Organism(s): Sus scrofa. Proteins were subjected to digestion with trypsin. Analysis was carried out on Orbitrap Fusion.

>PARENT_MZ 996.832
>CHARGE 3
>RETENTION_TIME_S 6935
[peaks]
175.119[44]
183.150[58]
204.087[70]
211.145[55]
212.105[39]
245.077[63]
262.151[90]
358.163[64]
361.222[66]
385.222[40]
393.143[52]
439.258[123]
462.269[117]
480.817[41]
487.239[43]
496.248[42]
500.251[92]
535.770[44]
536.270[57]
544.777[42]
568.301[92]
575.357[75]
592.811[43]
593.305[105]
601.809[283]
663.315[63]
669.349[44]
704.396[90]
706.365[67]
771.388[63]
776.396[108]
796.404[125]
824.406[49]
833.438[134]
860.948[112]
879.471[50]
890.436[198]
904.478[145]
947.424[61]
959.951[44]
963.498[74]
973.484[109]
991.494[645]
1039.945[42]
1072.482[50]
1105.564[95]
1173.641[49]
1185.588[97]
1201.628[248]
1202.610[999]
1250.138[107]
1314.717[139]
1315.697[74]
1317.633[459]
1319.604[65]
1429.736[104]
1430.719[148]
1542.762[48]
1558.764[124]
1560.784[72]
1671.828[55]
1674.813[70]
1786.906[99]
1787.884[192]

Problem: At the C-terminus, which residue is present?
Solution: R, that is, arginine.

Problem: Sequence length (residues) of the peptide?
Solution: 26 residues in total.

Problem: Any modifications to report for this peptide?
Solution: No, none.

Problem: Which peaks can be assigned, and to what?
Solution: y1 +R = 175.119; y2 +S = 262.151; y3 +V = 361.222; y4 +T = 462.269; y5 +L = 575.357; y6 +E = 704.396; y7 +E = 833.438; y8 +A = 904.478; y10 +NS = 1105.564; y11 +P = 1202.610; y11^2 = 601.809; y12 +D = 1317.633; y13 +I = 1430.719; y15 +DE = 1674.813; y16 +L = 1787.884; b3 +RLD = 385.222; b4 +D = 500.251; b5 +Y = 663.315; b6 +L = 776.396; b7 +N = 890.436; b8 +T = 991.494; b8^2 = 496.248; b9^2 +P = 544.777; b10 +L = 1201.628; b11 +L = 1314.717; b12 +D = 1429.736; b13 +E = 1558.764; b15 +ID = 1786.906; y11-17 = 1185.588; y11-17^2 = 593.305; y14-17 = 1542.762; b8-18 = 973.484; b8-18^2 = 487.239; b9-18^2 = 535.770; b9-17^2 = 536.270; b10-17^2 = 592.811; b12-18^2 = 706.365; b13-17^2 = 771.388; a8 = 963.498; a10 = 1173.641; internal PL-28 = 183.150; internal PL = 211.145; internal PN = 212.105; internal DE = 245.077; internal LDE = 358.163; internal PLLD = 439.258; internal PLLDE = 568.301

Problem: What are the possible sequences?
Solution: RLDDYLNTPLLDEIDPNSAEELTVSR
Probability correct: 0.90
Next best: RLDDYLNTPLLDEIDPSNAEELTVSR (prob. 0.05)

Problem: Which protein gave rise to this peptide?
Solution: Chloride intracellular channel protein (CLIC2, A0A8W4FPB8), residues 173 to 198.

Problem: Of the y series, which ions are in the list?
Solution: y1, y2, y3, y4, y5, y6, y7, y8, y10, y11, y12, y13, y15 and y16.

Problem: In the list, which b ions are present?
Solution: b3, b4, b5, b6, b7, b8, b9, b10, b11, b12, b13 and b15.

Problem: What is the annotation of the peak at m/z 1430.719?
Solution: At m/z 1430.719: y13, corresponding to the last 13 residues (IDPNSAEELTVSR), charge 1+.